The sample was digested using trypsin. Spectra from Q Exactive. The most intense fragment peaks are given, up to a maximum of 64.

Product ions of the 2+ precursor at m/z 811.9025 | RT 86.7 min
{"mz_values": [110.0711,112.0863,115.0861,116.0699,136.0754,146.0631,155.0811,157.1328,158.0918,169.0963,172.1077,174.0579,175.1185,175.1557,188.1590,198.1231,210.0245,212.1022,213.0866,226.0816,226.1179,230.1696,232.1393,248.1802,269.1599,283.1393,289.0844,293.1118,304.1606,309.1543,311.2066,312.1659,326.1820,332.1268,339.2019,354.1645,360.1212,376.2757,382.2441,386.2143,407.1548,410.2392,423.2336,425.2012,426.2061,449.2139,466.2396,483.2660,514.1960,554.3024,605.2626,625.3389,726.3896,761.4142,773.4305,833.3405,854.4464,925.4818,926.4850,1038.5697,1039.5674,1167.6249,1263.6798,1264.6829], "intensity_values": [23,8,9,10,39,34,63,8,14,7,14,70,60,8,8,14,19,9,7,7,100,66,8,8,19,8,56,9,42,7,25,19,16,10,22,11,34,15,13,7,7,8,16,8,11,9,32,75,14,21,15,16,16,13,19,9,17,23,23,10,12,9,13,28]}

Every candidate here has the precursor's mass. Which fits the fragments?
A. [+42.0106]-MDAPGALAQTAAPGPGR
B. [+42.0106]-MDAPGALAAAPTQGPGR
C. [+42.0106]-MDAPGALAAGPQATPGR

Chosen: A ([+42.0106]-MDAPGALAQTAAPGPGR).

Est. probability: 0.99
What each peak is:
175.1185  y1
232.1393  y2
386.2143  y4
483.2660  y5
554.3024  y6
625.3389  y7
726.3896  y8
854.4464  y9
925.4818  y10
1038.5697  y11
1263.6798  y14
174.0579  b1
289.0844  b2
360.1212  b3
514.1960  b5
158.0918  y1-NH3
312.1659  y3-NH3
466.2396  y5-NH3
146.0631  a1
332.1268  a3
155.0811  internal-PG
169.0963  internal-AP
212.1022  internal-GPG
226.1179  internal-APG
309.1543  internal-PGPG
339.2019  internal-PGAL
410.2392  internal-PGALA
112.0863  imm. R-NH3
926.4850  y10 isotope
1039.5674  y11 isotope